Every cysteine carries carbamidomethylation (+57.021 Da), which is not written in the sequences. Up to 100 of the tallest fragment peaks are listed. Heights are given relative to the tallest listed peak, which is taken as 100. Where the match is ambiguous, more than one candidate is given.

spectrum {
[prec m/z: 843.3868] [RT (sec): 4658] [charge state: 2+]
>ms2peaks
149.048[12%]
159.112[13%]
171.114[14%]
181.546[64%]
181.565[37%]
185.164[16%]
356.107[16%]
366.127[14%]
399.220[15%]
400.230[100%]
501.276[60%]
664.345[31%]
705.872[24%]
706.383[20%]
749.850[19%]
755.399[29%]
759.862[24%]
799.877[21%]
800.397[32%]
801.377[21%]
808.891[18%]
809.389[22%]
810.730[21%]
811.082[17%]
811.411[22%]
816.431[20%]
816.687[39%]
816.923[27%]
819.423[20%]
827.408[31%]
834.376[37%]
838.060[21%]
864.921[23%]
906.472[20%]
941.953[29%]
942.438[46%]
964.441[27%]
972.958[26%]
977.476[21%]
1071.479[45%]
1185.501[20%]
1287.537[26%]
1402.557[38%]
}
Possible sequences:
- LGLDSEEDYYTPQR 99%
Mass error: +0.6 ppm
Bonds covered: 8 of 13
Organism: Mus musculus
Residues whose order the peaks leave open: L1-G2, L3-D4, S5-E6, P12-R14
Marked peaks:
m/z 171.114: b2
m/z 399.220: b4
m/z 400.230: y3
m/z 501.276: y4
m/z 664.345: y5
m/z 809.389: y6-H2O
m/z 827.408: y6
m/z 834.376: p-H2O(2+)
m/z 942.438: y7
m/z 1071.479: y8
m/z 1185.501: b10
m/z 1287.537: y10

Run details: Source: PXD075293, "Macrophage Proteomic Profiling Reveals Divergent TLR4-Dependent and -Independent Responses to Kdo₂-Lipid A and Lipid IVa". Source organism: Mus musculus. Experimental condition: strain: immortalized bone-marrow-derived macrophages (iBMDM); material: cells; genotype: wild type; treatment: Pam3CSK4 priming then transfected Kdo2-lipid A (double stimulation); time: 6 h priming then 24 h transfection. Digested with trypsin. Tandem mass spectra were obtained on LTQ Orbitrap Elite by means of HCD fragmentation.